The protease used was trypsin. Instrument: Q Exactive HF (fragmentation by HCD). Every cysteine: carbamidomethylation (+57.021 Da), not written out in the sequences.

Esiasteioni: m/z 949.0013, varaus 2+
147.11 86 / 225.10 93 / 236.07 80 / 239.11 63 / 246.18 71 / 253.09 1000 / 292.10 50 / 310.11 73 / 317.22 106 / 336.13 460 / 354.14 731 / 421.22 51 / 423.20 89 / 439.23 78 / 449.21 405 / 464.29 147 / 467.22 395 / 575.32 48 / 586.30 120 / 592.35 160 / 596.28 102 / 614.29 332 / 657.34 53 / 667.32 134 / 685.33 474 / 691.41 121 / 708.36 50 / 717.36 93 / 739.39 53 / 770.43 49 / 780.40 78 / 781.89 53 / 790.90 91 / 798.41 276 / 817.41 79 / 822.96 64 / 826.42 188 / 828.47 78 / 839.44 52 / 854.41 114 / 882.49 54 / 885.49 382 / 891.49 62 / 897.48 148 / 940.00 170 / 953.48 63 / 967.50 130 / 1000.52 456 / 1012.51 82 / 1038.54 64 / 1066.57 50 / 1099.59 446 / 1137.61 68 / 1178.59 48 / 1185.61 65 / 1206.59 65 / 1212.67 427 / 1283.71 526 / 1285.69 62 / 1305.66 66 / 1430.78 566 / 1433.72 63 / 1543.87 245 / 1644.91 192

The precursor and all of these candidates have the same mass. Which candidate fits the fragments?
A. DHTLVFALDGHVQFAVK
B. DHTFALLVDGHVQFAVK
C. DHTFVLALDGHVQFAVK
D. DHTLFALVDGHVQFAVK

Option D: DHTLFALVDGHVQFAVK. Compare the matched b and y ions: 25 for A, 27 for B, 23 for C and 31 for D.

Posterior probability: 99%
Fragment matches:
- y1, 147.11
- a2, 225.10
- int(HT), 239.11
- y2, 246.18
- b2, 253.09
- int(DGH), 310.11
- y3, 317.22
- b3-H2O, 336.13
- b3, 354.14
- a4, 439.23
- b4-H2O, 449.21
- y4, 464.29
- b4, 467.22
- y5-NH3, 575.32
- a5, 586.30
- y5, 592.35
- b5-H2O, 596.28
- b5, 614.29
- a6, 657.34
- b6-H2O, 667.32
- b6, 685.33
- y6, 691.41
- b13-H2O(2+), 708.36
- b13(2+), 717.36
- a7, 770.43
- b7-H2O, 780.40
- b14-H2O(2+), 781.89
- b14(2+), 790.90
- b7, 798.41
- b15-H2O(2+), 817.41
- y15(2+), 822.96
- b15(2+), 826.42
- y7, 828.47
- y16-H2O(2+), 882.49
- y8, 885.49
- y16(2+), 891.49
- b8, 897.48
- precursor-H2O(2+), 940.00
- y9, 1000.52
- b9, 1012.51
- y10, 1099.59
- a11, 1178.59
- b11, 1206.59
- y11, 1212.67
- y12, 1283.71
- b12, 1305.66
- y13, 1430.78
- b13, 1433.72
- y14, 1543.87
- y15, 1644.91